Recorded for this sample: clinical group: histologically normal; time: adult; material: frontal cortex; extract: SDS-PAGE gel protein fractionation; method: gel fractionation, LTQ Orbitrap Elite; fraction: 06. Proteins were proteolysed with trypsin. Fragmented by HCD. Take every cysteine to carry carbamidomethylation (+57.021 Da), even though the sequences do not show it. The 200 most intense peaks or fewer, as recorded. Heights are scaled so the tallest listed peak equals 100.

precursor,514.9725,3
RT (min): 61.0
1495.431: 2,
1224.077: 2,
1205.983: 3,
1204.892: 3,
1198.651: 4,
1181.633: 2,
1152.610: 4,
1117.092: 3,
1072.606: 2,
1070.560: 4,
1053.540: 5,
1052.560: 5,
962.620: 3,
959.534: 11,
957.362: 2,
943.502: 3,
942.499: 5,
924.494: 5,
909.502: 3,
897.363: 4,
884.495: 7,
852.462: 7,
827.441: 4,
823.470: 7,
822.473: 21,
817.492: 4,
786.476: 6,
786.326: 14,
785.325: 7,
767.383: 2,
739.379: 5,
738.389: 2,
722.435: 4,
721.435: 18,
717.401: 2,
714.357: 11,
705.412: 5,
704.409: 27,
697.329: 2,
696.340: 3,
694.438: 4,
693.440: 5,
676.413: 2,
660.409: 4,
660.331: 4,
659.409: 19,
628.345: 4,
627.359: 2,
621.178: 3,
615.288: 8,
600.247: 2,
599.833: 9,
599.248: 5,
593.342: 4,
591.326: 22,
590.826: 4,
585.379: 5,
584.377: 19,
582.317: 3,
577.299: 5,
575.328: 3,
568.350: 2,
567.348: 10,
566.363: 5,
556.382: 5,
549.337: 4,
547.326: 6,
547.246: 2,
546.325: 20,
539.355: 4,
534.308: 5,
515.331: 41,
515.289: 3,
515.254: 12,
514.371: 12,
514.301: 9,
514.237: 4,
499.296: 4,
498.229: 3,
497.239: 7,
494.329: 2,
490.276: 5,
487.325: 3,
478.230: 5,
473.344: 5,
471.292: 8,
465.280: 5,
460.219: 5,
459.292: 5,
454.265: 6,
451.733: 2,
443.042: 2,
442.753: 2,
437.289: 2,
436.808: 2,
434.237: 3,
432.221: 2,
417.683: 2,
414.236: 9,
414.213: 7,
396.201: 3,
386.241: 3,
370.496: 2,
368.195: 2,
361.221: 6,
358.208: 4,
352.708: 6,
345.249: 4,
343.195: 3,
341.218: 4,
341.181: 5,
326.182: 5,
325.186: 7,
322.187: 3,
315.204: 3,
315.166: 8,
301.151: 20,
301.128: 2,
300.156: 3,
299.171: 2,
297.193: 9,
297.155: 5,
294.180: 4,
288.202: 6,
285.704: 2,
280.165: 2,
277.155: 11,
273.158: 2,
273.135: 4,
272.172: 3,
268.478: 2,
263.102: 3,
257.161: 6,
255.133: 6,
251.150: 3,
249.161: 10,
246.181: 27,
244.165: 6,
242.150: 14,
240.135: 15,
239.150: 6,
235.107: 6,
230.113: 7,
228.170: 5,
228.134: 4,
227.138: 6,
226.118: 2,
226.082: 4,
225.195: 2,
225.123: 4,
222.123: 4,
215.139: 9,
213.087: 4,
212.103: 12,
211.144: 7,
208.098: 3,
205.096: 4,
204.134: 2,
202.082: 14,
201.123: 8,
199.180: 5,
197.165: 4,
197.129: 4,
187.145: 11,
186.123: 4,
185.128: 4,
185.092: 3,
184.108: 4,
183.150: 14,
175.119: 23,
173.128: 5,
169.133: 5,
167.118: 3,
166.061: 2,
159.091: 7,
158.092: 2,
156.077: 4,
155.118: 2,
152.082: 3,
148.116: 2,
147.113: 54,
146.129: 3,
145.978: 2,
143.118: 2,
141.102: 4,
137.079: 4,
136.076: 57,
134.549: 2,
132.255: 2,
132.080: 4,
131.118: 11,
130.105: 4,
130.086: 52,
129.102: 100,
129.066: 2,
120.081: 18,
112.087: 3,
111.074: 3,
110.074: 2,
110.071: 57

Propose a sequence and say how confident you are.
KQTLLHYISNVVK
Confidence in the match: secure, 99%
Other contenders: none found

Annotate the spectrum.
129.102 -> y1-H2O, 136.076 -> imm. Y, 110.071 -> imm. H, 147.113 -> y1, 130.086 -> y1-NH3, 704.409 -> b6-NH3, 246.181 -> y2, 591.326 -> b10-NH3^2, 822.473 -> y7, 301.151 -> internal SNV, 546.325 -> y5, 659.409 -> y6, 584.377 -> b5, 120.081 -> b2-H2O^2, 721.435 -> b6, 240.135 -> b2-NH3, 202.082 -> internal SN, 212.103 -> internal QT-H2O, 959.534 -> y8, 187.145 -> internal TL-CO, 277.155 -> internal YI, 249.161 -> internal YI-CO, 567.348 -> b5-NH3, 215.139 -> internal TL, 414.236 -> internal ISNV, 599.833 -> b10^2, 315.166 -> internal ISN, 201.123 -> internal IS, 471.292 -> b4, 325.186 -> internal QTL-H2O, 823.470 -> y7 iso1, 414.213 -> internal LHY, 230.113 -> internal QT, 884.495 -> b7, 454.265 -> b4-NH3, 361.221 -> b6^2, 352.708 -> b6-NH3^2, 547.326 -> y5 iso1, 257.161 -> b2, 239.150 -> b2-H2O, 556.382 -> a5, 942.499 -> y8-NH3, 585.379 -> b5 iso1, 478.230 -> internal YISN, 173.128 -> y3^2, 693.440 -> a6, 566.363 -> b5-H2O, 465.280 -> internal TLLH, 341.181 -> b3-NH3, 297.155 -> internal ISN-H2O, 705.412 -> b6-NH3 iso1, 459.292 -> y4, 228.170 -> y2-H2O, 694.438 -> a6 iso1, 722.435 -> b6 iso1, 660.409 -> y6 iso1, 137.079 -> imm. Y iso1, 273.135 -> internal HY-CO, 1198.651 -> b10, 590.826 -> b10-H2O^2, 130.105 -> y1-H2O iso1, 358.208 -> b3, 197.129 -> internal TL-H2O, 345.249 -> y3, 499.296 -> b8^2, 943.502 -> y8-NH3 iso1, 343.195 -> internal QTL, 434.237 -> b7-NH3^2, 111.074 -> imm. H iso1, 251.150 -> internal LH, 442.753 -> b7^2, 568.350 -> b5-NH3 iso1, 1181.633 -> b10-NH3, 301.128 -> internal HY, 148.116 -> y1 iso1, 1072.606 -> y9

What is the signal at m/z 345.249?
The ion y3 gives the peak at m/z 345.249; it corresponds to the last 3 residues (VVK), charge 1+.

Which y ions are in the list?
y1, y2, y3, y4, y5, y6, y7, y8 and y9.

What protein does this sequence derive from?
Formin-like protein 2 (FMNL2, Q96PY5), residues 860 to 872.